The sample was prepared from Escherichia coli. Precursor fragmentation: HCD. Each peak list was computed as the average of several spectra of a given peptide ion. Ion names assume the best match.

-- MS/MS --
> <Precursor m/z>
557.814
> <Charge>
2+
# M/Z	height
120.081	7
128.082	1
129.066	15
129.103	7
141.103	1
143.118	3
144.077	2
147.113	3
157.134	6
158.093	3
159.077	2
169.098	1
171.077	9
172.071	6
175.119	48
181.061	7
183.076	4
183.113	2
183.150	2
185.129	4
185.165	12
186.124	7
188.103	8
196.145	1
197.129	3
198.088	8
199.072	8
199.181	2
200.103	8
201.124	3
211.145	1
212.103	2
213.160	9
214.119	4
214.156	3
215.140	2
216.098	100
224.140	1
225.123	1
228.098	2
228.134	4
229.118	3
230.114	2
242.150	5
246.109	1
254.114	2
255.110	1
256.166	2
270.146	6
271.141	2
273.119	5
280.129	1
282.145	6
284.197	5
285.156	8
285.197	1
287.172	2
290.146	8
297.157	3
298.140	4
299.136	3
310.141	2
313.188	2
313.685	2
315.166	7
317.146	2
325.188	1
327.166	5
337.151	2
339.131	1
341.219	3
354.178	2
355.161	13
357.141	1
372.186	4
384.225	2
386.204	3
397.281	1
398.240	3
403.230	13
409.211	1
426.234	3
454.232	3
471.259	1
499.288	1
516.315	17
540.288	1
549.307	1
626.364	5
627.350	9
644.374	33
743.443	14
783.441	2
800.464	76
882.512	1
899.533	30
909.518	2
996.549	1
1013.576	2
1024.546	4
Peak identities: 158.093 is y1-17, 175.119 is y1, 186.124 is NV-28 internal, 188.103 is a2, 198.088 is b2-18, 199.072 is b2-17, 201.124 is LD-28 internal, 214.119 is NV internal, 214.156 is QI-28 internal, 216.098 is b2, 228.134 is VQ internal, 229.118 is LD internal, 242.150 is QI internal, 256.166 is VGV internal, 271.141 is NVG internal, 273.119 is y2-17, 285.156 is GVQ internal, 287.172 is a3, 290.146 is y2, 297.157 is b3-18, 298.140 is b3-17, 313.685 is y5-18^2, 315.166 is b3, 341.219 is VQI internal, 354.178 is b4-18, 355.161 is b4-17, 372.186 is b4, 384.225 is VGVQ internal, 386.204 is y3-17, 398.240 is GVQI internal, 403.230 is y3, 454.232 is b5-17, 471.259 is b5, 499.288 is y4-17, 516.315 is y4, 549.307 is precursor-17^2, 626.364 is y5-18, 627.350 is y5-17, 644.374 is y5, 743.443 is y6, 783.441 is y7-17, 800.464 is y7, 882.512 is y8-17, 899.533 is y8, 996.549 is y9-17, 1013.576 is y9
Ranked matches:
1. TNVGVQILDR | firm, 99%
Mods: none | Chemical formula: C47H83N15O16 | Matched intensity: 73% | Backbone bonds with an ion: 9 of 9 | Residues the ladder does not order: none